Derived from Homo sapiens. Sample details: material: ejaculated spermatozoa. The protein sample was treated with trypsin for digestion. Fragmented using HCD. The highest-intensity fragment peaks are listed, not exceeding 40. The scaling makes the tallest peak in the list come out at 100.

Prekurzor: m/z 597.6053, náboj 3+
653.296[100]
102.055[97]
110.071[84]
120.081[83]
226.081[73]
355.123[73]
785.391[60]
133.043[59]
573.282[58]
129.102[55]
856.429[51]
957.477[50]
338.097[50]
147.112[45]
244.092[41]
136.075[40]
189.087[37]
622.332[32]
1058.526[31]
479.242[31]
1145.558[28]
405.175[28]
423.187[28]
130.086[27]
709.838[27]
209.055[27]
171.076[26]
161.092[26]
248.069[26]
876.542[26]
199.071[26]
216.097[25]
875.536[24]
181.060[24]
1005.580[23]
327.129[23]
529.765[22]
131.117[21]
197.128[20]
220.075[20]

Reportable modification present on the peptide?
Yes, the peptide bears carbamidomethylation on C5.

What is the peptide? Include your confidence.
ENELC(cam)STTAYFRGDK
Certainty: 99%

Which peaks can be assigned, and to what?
[(102.055, "a1"), (120.081, "imm(F)"), (129.102, "y1-H2O"), (130.086, "y1-NH3"), (133.043, "imm(C(cam))"), (136.075, "imm(Y)"), (147.112, "y1"), (161.092, "int(ST-CO)"), (171.076, "int(ST-H2O)"), (189.087, "int(ST)"), (216.097, "a2"), (220.075, "int(C(cam)S-CO)"), (226.081, "b2-H2O"), (244.092, "b2"), (248.069, "int(C(cam)S)"), (355.123, "b3-H2O"), (479.242, "y8++"), (529.765, "y9++"), (573.282, "y10++"), (622.332, "y5"), (653.296, "y11++"), (709.838, "y12++"), (785.391, "y6"), (856.429, "y7"), (957.477, "y8"), (1058.526, "y9"), (1145.558, "y10")]

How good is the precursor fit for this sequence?
m/z calculated: 597.6053. Resulting error: 0.0 ppm.